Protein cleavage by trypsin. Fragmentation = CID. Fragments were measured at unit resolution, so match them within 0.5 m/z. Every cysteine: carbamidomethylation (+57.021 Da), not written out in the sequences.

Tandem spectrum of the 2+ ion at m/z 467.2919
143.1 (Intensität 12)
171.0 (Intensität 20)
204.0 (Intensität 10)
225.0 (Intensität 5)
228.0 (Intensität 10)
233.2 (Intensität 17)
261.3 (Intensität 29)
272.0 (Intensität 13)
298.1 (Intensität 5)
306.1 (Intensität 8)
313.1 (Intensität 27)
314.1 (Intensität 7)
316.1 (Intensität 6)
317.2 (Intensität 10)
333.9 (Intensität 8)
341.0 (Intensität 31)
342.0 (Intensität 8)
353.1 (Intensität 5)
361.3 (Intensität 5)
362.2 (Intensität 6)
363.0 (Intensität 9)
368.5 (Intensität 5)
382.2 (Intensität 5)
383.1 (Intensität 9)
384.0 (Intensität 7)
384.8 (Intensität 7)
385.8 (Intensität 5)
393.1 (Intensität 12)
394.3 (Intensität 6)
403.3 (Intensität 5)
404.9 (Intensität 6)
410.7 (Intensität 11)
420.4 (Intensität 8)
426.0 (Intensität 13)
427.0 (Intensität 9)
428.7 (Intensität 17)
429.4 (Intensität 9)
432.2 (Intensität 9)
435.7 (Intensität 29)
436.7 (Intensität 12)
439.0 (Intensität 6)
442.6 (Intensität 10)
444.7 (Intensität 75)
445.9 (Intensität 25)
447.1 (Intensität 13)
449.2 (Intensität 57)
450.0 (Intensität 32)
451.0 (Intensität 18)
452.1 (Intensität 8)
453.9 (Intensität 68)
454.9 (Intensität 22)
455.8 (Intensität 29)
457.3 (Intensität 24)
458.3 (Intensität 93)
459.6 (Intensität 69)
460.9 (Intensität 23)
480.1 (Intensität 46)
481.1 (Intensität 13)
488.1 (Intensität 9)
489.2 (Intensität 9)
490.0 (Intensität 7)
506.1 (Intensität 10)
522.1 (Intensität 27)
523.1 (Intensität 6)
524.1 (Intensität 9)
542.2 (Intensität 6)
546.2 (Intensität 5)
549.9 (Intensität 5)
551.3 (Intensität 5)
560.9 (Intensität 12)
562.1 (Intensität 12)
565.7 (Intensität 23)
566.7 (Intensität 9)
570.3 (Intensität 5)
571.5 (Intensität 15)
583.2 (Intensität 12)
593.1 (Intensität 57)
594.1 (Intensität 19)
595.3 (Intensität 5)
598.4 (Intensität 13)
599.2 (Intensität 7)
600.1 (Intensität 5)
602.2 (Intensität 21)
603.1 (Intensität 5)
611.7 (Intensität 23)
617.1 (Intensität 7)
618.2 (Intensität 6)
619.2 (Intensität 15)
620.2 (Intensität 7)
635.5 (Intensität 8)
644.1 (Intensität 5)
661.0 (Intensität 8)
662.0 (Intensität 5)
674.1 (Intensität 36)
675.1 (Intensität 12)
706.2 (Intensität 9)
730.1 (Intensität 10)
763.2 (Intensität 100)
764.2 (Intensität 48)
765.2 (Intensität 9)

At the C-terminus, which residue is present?
Lysine, written K.

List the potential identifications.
{"GLGLLYLGK": 0.99}

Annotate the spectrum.
171.0: b2 | 204.0: y2 | 228.0: b3 | 317.2: y3 | 341.0: b4 | 458.3: parent-H2O 2+ | 480.1: y4 | 481.1: y4 13C | 593.1: y5 | 594.1: y5 13C | 617.1: b6 | 706.2: y6 | 763.2: y7 | 764.2: y7 13C

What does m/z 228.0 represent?
The peak at m/z 228.0 comes from b3, that is, the first 3 residues (GLG), charge 1+.